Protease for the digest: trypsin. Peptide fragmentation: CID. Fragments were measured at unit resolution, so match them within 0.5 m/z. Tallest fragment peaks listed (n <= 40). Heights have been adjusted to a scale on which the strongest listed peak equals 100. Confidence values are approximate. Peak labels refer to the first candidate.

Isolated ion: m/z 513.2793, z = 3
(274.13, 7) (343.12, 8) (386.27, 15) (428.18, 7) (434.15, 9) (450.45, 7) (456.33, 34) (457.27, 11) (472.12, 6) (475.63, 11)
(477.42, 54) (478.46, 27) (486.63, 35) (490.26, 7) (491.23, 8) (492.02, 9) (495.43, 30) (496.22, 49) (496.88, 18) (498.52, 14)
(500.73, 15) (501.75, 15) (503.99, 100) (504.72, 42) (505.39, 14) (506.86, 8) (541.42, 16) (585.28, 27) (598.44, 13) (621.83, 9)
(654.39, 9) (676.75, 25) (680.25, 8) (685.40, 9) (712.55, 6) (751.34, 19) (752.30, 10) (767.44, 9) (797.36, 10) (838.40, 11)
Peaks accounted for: 343.12 is y3 +PAR, 585.28 is y6 +AGN, 386.27 is y7^2+ +W, 654.39 is b6, 767.44 is b7 +L, 477.42 is b8^2+ +W, 541.42 is b10^2+ +AG, 598.44 is b11^2+ +N, 496.22 is y5-18, 450.45 is b4-18, 503.99 is b9-18^2+
Candidate sequences:
#1 RIPTGELWAGNPAR (0.90)
Modifications: none
Chemical formula: C68H108N22O19
Calculated monoisotopic mass: 1536.8161 Da
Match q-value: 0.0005
Measured neutral mass: 1536.816 Da